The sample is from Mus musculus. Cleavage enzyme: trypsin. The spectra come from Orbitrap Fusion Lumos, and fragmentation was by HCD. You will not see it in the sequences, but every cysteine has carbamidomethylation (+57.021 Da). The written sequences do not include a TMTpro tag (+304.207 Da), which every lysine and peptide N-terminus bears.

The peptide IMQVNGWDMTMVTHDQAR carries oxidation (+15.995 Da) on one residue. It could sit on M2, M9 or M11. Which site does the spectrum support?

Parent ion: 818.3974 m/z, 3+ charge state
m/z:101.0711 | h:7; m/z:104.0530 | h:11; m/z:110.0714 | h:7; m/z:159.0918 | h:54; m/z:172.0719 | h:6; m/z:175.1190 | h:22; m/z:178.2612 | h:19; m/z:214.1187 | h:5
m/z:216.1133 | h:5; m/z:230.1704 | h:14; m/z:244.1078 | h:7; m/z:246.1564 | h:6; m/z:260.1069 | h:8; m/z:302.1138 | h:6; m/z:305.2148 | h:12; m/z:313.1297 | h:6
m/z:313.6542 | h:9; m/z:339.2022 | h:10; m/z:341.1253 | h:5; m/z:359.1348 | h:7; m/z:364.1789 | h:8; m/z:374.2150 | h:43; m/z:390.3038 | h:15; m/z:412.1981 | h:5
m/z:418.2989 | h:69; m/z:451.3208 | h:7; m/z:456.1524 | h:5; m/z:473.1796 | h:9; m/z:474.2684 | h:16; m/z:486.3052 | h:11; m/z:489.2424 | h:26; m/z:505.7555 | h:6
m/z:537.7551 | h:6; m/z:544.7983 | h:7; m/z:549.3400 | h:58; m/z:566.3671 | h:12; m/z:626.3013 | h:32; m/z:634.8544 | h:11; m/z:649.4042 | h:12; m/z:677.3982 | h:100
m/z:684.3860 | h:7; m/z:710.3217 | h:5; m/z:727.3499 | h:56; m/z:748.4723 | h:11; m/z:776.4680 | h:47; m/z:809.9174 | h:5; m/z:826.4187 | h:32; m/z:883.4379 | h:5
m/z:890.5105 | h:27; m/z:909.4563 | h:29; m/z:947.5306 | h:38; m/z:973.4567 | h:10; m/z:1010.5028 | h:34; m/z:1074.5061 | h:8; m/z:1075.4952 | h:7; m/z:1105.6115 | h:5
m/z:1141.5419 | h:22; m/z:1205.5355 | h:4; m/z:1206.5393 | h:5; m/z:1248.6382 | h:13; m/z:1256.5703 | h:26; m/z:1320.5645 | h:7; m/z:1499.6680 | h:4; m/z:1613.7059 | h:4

y9²⁺ at 537.7551, y8 at 973.4567 and y9 at 1074.5061 can be matched with the modification on M11, but not with it on M9. Supporting ion data: b2 at 549.3400, b3 at 677.3982 and b4 at 776.4680. Fit: M11, not M2. The modified site is M11, giving IMQVNGWDMTM[+15.9949]VTHDQAR.

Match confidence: confident, 99%
Peak identities: imm(Q) (101.0711), imm(M) (104.0530), imm(H) (110.0714), imm(W) (159.0918), NG internal (172.0719), y1 (175.1190), VN internal (214.1187), GW-CO internal (216.1133), GW internal (244.1078), y2 (246.1564), MQ internal (260.1069), WD internal (302.1138), cleaved tag (305.2148), y5²⁺ (313.6542), GWD internal (359.1348), y6²⁺ (364.1789), y3 (374.2150), a1 (390.3038), b1 (418.2989), NGWD internal (473.1796), y4 (489.2424), y9-CH4SO²⁺ (505.7555), y9²⁺ (537.7551), b2 (549.3400), y5 (626.3013), a3 (649.4042), b3 (677.3982), y6-NH3 (710.3217), y6 (727.3499), a4 (748.4723), b4 (776.4680), y7 (826.4187), b5 (890.5105), y8-CH4SO (909.4563), b6 (947.5306), y8 (973.4567), y9-CH4SO (1010.5028), y9 (1074.5061), y10-CH4SO (1141.5419), y10 (1205.5355), y10 13C (1206.5393), b8 (1248.6382), y11-CH4SO (1256.5703), y11 (1320.5645), y13-CH4SO (1499.6680), y14-CH4SO (1613.7059)